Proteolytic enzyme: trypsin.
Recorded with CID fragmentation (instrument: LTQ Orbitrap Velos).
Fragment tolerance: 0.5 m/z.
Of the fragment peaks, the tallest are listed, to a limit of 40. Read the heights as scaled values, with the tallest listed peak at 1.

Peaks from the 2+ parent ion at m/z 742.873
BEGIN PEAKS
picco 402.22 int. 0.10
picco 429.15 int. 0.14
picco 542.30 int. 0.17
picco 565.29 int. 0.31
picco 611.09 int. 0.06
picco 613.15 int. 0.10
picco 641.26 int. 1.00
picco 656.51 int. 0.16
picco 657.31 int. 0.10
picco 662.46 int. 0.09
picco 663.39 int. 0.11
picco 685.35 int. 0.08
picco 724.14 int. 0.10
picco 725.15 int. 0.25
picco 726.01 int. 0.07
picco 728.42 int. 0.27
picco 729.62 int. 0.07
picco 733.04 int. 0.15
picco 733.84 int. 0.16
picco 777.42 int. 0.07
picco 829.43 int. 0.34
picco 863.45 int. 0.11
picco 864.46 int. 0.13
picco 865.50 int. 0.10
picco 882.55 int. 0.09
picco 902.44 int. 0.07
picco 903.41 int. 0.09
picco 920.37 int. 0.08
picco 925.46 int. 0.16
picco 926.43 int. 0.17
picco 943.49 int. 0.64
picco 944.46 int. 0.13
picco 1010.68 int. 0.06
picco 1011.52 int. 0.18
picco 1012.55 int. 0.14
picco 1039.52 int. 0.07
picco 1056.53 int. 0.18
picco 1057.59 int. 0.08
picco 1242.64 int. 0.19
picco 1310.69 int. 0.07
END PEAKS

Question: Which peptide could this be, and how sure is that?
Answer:
1. IEDALNTYYQVR 99%

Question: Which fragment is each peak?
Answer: 943.49: y7; 829.43: y6; 565.29: y4; 728.42: y5; 1242.64: y10; 1056.53: y8; 542.30: b5; 926.43: y7-17; 733.84: precursor-18^2+; 925.46: y7-18; 429.15: b4; 944.46: y7 iso1; 402.22: y3; 903.41: b8-17; 920.37: b8; 1057.59: y8 iso1; 1310.69: b11; 902.44: b8-18; 1039.52: y8-17

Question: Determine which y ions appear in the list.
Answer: y3, y4, y5, y6, y7, y8 and y10.

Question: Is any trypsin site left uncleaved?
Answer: Missed cleavages: none.

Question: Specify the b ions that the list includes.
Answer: b4, b5, b8 and b11.